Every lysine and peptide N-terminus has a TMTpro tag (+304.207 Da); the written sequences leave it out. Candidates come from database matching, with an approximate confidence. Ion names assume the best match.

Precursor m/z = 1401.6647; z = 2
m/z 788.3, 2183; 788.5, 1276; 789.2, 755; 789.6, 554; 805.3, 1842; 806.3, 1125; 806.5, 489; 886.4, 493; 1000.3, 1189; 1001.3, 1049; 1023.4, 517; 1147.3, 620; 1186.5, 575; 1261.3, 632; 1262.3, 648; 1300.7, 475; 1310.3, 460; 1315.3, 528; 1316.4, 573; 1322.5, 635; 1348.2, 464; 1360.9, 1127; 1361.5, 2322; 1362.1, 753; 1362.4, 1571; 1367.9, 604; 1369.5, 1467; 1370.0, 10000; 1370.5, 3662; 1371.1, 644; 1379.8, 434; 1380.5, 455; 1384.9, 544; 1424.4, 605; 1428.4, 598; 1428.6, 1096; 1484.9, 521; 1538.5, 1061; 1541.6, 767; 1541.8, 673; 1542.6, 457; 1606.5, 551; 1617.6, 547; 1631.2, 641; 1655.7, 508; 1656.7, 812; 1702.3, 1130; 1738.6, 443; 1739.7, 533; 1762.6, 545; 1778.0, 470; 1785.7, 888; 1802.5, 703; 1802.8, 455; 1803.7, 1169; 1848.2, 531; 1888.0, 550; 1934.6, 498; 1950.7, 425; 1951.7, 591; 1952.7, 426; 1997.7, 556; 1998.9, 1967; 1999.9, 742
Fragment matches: 1000.3 = y8, 1147.3 = y9 +M[Oxidation], 805.3 = b4, 1023.4 = b6 +AF, 1186.5 = b7 +Y, 1315.3 = b8 +E, 1428.6 = b9 +I, 1541.6 = b10 +L, 1655.7 = b11 +N, 1802.8 = b12 +M[Oxidation], 886.4 = y7-NH3, 1762.6 = y14-NH3, 1785.7 = b12-NH3, 788.3 = y6 or b4-NH3, 806.3 = b4 13C
Candidates:
* EQQN[Deamidated]AFYEILNM[Oxidation]PN[Deamidated]LNEEQR	40%
* EQQN[Deamidated]AFYEILNM[Oxidation]PNLN[Deamidated]EEQR	10%
* EQQ[Deamidated]NAFYEILNM[Oxidation]PN[Deamidated]LNEEQR	10%
* EQQN[Deamidated]AFYEILNM[Oxidation]PNLNEEQ[Deamidated]R	10%
Same sequence; the site is what is uncertain.
Observed mass: 2801.315 Da

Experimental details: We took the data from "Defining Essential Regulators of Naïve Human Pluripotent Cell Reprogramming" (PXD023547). Sample: Homo sapiens. Sample details: material: pluripotent stem cell chromatin; extract: anti-PCGF3+5 chromatin immunoprecipitation (RIME). Digestion protease: trypsin. MS instrument: Orbitrap Fusion Lumos | fragmentation: CID. Fragment tolerance: 0.5 m/z.